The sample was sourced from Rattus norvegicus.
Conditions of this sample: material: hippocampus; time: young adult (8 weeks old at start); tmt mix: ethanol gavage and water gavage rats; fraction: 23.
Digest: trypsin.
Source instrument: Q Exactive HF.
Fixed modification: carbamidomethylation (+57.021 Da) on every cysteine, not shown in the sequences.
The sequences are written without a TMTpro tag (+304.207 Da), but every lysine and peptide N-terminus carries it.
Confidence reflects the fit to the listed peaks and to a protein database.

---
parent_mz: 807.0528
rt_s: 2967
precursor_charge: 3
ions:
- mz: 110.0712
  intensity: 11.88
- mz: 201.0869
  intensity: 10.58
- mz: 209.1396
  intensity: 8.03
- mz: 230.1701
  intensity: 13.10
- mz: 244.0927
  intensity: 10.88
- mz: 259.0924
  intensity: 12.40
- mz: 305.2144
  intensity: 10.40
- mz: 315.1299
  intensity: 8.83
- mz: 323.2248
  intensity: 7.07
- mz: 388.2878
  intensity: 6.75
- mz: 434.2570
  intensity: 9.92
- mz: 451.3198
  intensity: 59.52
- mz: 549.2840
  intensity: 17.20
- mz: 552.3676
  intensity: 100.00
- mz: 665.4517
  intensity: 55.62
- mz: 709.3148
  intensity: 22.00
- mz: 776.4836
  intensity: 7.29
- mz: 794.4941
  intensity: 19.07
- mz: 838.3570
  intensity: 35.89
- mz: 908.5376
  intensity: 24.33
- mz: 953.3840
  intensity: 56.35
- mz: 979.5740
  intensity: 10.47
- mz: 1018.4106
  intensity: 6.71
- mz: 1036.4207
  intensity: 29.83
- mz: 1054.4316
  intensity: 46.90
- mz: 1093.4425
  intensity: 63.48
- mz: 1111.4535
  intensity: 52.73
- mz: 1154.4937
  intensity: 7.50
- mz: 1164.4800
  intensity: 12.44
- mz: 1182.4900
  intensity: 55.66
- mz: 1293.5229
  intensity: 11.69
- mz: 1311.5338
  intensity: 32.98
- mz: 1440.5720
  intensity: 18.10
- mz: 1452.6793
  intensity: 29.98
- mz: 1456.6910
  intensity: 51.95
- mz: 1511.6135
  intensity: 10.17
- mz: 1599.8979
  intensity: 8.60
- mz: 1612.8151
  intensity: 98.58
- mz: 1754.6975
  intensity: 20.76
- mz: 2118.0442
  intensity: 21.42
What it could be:
  EDCEDTGAEEANELTK - 99%
Elemental formula: C86[13C]14H161N21[15N]4O41S | Calculated monoisotopic mass: 2418.1354 Da | Intensity explained: 76% | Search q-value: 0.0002 | Protein: Adenylate cyclase type 9 (Adcy9, M0R5U4) | Protein positions: 1351-1366 | Organism: Rattus norvegicus | Observed mass: 2418.137 Da | Residues the ladder does not order: none
What each peak is: 451.3198 (y1); 552.3676 (y2); 665.4517 (y3); 794.4941 (y4); 908.5376 (y5); 979.5740 (y6); 434.2570 (b1); 549.2840 (b2); 709.3148 (b3); 838.3570 (b4); 953.3840 (b5); 1054.4316 (b6); 1111.4535 (b7); 1182.4900 (b8); 1311.5338 (b9); 1440.5720 (b10); 1511.6135 (b11); 1754.6975 (b13); 776.4836 (y4-H2O); 1036.4207 (b6-H2O); 1093.4425 (b7-H2O); 1164.4800 (b8-H2O); 1293.5229 (b9-H2O); 1154.4937 (a8); 201.0869 (AE internal); 244.0927 (NE internal); 259.0924 (EE internal); 315.1299 (EAN internal); 305.2144 (cleaved tag)